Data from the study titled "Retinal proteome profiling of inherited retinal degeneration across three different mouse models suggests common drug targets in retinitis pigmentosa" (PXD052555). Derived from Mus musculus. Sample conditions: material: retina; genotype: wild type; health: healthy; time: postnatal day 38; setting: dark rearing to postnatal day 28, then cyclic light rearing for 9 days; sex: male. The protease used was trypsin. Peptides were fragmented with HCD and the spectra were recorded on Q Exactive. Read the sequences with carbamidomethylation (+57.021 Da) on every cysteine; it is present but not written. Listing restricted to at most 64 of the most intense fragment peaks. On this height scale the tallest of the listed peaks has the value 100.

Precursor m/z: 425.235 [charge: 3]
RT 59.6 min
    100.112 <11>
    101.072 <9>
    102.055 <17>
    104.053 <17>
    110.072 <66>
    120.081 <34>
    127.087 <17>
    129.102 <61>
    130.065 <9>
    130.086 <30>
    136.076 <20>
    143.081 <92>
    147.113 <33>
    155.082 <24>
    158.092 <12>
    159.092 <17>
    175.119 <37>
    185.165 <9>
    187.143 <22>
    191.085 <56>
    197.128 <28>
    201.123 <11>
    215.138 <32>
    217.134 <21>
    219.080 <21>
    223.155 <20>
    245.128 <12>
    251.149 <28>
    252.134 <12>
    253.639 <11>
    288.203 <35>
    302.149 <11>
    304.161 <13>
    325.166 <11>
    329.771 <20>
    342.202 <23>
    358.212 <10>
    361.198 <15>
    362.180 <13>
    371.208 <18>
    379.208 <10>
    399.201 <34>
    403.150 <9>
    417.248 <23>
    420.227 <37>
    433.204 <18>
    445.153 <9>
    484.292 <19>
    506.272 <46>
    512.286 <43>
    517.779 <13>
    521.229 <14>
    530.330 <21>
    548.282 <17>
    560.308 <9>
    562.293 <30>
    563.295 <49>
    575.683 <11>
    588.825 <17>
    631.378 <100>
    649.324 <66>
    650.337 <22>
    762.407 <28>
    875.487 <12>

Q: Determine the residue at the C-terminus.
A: Lysine (K)

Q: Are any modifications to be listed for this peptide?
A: No.

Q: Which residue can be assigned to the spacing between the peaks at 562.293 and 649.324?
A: The distance between the peaks is 87.031, which fits the residue mass of serine (S), 87.032.

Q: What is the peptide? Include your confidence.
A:
1. PGPFLLSGSRDK	very strong

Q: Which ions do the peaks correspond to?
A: 120.081 (imm. F); 127.087 (a2); 129.102 (y1-H2O); 130.086 (y1-NH3); 147.113 (y1); 155.082 (b2); 252.134 (b3); 302.149 (int. GPF); 325.166 (y6 2+); 358.212 (int. PFL); 371.208 (a4); 399.201 (b4); 484.292 (a5); 512.286 (b5); 560.308 (y10 2+); 562.293 (y5); 588.825 (y11 2+); 649.324 (y6); 762.407 (y7); 875.487 (y8)

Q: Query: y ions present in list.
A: y1, y5, y6, y7, y8, y10 and y11.